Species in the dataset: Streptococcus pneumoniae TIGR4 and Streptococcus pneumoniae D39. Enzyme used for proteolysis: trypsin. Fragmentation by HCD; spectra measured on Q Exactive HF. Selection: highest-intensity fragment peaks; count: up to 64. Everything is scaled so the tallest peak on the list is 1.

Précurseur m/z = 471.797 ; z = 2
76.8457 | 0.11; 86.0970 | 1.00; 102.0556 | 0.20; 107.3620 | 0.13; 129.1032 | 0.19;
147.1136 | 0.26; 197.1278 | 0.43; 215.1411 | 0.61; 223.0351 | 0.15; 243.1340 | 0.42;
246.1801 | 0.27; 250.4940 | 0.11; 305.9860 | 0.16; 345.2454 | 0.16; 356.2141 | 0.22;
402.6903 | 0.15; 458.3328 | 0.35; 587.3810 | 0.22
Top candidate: ELLELVVK [99%]
Molecular formula: C44H79N9O13 | Bond coverage: 6 of 7 | Source protein: Ribosomal silencing factor RsfS (rsfS, Q97P97) | Residues: 5-12 | Organism: Streptococcus pneumoniae | Observed mass: 941.579 Da | Residues the ladder does not order: E1-L2
Interpreted peaks:
76.8457 | 0.11 unknown; 86.0970 | 1.00 immonium L/I; 102.0556 | 0.20 a_1; 107.3620 | 0.13 unknown; 129.1032 | 0.19 y_1-H2O;
147.1136 | 0.26 y_1; 197.1278 | 0.43 unknown; 215.1411 | 0.61 a_2; 223.0351 | 0.15 unknown; 243.1340 | 0.42 b_2;
246.1801 | 0.27 y_2; 250.4940 | 0.11 unknown; 305.9860 | 0.16 unknown; 345.2454 | 0.16 y_3; 356.2141 | 0.22 b_3;
402.6903 | 0.15 unknown; 458.3328 | 0.35 y_4; 587.3810 | 0.22 y_5